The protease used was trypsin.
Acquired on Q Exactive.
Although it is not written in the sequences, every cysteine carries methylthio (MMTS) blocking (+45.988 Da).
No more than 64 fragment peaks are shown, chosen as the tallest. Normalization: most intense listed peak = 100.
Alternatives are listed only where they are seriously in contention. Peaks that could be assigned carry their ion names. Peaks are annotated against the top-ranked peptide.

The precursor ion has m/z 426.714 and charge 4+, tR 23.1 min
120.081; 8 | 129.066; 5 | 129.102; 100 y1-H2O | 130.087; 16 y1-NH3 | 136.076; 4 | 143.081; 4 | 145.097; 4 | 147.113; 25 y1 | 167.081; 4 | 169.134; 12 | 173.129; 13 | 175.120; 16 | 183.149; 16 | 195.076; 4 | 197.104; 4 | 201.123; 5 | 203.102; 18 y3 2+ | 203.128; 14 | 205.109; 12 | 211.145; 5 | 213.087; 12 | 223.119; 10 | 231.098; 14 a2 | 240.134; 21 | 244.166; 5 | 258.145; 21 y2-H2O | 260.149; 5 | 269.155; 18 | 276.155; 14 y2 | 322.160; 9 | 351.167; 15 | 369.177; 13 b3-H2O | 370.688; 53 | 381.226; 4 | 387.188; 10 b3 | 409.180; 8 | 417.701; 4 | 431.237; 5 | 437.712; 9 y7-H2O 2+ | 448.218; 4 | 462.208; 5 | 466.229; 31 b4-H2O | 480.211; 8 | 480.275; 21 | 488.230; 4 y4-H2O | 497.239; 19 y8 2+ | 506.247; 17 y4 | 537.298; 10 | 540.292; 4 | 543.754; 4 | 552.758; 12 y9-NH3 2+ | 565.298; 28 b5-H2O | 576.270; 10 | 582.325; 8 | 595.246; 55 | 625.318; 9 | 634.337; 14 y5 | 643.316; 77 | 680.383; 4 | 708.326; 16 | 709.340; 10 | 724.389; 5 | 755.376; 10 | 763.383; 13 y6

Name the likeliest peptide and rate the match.
EEKPVQTEEKTEEK
Chance of being right: 99%

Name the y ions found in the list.
y1, y2, y3, y4, y5, y6 and y8.